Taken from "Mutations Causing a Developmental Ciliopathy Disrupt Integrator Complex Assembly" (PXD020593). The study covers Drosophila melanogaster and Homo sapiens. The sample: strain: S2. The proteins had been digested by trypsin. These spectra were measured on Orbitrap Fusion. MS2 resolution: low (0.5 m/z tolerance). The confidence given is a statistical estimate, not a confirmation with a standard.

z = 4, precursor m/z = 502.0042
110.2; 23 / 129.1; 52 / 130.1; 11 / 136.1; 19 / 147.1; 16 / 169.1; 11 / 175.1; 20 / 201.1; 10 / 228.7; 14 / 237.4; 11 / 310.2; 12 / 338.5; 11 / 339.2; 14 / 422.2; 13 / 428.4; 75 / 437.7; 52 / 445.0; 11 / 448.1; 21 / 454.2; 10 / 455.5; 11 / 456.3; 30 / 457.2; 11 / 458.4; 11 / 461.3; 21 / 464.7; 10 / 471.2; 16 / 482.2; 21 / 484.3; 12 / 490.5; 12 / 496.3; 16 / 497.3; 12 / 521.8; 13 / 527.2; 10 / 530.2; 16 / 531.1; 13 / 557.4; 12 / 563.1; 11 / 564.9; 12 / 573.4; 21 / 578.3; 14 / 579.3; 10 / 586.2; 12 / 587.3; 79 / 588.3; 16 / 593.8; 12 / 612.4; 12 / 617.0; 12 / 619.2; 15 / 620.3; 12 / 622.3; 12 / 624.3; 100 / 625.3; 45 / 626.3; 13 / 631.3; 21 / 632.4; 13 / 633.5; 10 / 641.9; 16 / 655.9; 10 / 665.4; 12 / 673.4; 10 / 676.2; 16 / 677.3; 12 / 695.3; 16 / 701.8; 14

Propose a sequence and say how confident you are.
RPPMHGPDGNNHAPAPLAR
Match confidence: almost certain, 99%

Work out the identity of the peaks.
175.1 is y1, 456.3 is y4, 527.2 is y5, 624.3 is y6, 695.3 is y7, 665.4 is y13++, 482.2 is b4, 619.2 is b5, 676.2 is b6, 530.2 is b10++, 587.3 is b11++, 655.9 is b12++, 437.7 is b12+++, 129.1 is a1, 617.0 is y12++ or y18+++, 457.2 is y4 isotope, 625.3 is y6 isotope

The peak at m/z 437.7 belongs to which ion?
Peak at m/z 437.7, assigned b12+++: the first 12 residues (RPPMHGPDGNNH), charge 3+.

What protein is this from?
YTH domain-containing family protein (Ythdf, Q9VBZ5, Drosophila melanogaster), residues 545 to 563.

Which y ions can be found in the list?
y1, y4, y5, y6, y7 and y13.

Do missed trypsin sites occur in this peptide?
Zero missed sites.